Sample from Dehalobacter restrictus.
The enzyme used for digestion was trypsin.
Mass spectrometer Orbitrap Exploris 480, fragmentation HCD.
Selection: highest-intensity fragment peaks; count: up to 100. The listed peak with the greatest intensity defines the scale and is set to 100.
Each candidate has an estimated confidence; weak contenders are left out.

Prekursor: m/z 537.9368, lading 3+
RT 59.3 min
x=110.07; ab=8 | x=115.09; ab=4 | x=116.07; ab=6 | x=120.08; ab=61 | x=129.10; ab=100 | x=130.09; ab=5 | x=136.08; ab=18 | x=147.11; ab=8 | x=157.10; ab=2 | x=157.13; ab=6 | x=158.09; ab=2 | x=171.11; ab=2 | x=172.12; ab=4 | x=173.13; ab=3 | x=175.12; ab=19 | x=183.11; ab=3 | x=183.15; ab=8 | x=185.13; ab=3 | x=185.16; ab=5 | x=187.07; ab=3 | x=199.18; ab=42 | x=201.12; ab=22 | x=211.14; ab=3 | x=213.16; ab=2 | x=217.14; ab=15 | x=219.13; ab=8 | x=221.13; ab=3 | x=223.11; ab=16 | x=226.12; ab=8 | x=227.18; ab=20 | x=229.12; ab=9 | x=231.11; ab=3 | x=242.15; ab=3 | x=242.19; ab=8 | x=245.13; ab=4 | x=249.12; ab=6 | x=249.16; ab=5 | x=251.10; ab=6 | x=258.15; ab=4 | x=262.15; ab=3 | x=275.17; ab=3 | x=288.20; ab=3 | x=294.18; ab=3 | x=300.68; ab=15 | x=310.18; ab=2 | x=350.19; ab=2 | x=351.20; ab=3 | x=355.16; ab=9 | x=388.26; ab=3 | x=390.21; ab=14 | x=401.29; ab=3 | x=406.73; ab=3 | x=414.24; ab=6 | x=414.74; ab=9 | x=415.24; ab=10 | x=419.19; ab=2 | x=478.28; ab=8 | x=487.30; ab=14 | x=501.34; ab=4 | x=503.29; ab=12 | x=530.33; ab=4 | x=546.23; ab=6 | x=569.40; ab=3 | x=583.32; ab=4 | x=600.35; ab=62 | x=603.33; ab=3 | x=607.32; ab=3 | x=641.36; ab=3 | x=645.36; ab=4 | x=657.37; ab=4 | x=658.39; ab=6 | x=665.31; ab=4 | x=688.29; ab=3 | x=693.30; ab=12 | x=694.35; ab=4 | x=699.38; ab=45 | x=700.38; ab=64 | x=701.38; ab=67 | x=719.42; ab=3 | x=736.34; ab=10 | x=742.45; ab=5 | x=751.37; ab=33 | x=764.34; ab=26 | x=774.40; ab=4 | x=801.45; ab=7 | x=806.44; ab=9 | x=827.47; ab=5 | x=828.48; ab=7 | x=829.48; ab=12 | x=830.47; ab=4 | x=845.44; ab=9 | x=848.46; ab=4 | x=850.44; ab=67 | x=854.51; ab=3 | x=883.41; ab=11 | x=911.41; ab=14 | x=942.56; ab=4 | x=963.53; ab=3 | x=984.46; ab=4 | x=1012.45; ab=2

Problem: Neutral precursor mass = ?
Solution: Neutral mass = 3 × (m/z − 1.00728) = 1610.789 Da.

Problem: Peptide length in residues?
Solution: Its length is 13 residues.

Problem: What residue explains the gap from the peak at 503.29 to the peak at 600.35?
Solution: The observed gap, 97.06, agrees with the residue mass of proline (P), 97.05.

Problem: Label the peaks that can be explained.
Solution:
- y1, 175.12
- y2, 262.15
- y3, 390.21
- y4, 503.29
- y5, 600.35
- y5^2, 300.68
- y6^2, 351.20
- y7, 848.46
- b4, 546.23
- b5, 693.30
- b6, 764.34
- b7, 911.41
- b8, 1012.45
- y1-NH3, 158.09
- y5-NH3, 583.32
- a5, 665.31
- a6, 736.34
- a7, 883.41
- a8, 984.46
- imm F, 120.08

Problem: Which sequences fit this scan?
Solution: EREMFAFTPIQSR (99%)
Apparently also in the isolation window: LIVGSEGVFR [z=2] - b2 227.18, y4 478.28, y5 607.32, y6 694.35, y7 751.37, y8 850.44, y9 963.53